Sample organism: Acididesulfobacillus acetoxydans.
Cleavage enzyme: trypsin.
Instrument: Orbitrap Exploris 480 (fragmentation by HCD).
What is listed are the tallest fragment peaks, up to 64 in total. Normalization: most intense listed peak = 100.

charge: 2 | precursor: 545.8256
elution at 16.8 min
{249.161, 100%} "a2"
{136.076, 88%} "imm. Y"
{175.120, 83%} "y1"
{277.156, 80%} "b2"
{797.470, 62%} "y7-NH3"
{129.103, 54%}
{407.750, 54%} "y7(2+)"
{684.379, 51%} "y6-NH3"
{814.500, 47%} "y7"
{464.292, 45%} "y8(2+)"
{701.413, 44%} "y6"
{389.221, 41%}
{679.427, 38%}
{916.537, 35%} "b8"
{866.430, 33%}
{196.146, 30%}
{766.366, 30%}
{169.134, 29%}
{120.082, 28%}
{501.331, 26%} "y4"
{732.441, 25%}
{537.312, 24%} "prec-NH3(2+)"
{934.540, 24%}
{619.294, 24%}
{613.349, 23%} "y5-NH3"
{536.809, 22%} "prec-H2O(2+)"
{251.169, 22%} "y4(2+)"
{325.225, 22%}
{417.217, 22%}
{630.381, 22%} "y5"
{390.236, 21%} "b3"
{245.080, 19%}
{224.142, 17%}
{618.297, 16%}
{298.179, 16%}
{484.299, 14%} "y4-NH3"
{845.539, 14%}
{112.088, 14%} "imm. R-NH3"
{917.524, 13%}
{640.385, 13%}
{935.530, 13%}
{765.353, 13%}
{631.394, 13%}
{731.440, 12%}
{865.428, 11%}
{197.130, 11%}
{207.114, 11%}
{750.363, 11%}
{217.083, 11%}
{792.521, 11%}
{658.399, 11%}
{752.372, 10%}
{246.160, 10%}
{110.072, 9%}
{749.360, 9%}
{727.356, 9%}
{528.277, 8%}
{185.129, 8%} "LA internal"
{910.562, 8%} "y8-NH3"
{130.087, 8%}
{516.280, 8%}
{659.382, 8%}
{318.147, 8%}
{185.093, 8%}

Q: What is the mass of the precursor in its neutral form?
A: It is 1089.637 Da, since (m/z − 1.00728) × 2 gives that value.

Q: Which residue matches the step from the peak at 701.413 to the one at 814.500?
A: Subtraction gives 113.087, which matches the residue mass of leucine or isoleucine (L/I) (113.084).

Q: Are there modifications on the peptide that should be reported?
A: Modifications to report: none.

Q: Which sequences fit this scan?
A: YLLAEGIRR
Est. probability: 98%

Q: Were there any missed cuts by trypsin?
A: No cut occurred after R8, so the count is 1.

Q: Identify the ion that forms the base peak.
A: You are looking at a2 at m/z 249.161, which corresponds to the first 2 residues (YL), charge 1+, minus CO.

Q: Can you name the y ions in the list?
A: y1, y4, y5, y6, y7 and y8.

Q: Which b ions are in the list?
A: b2, b3 and b8.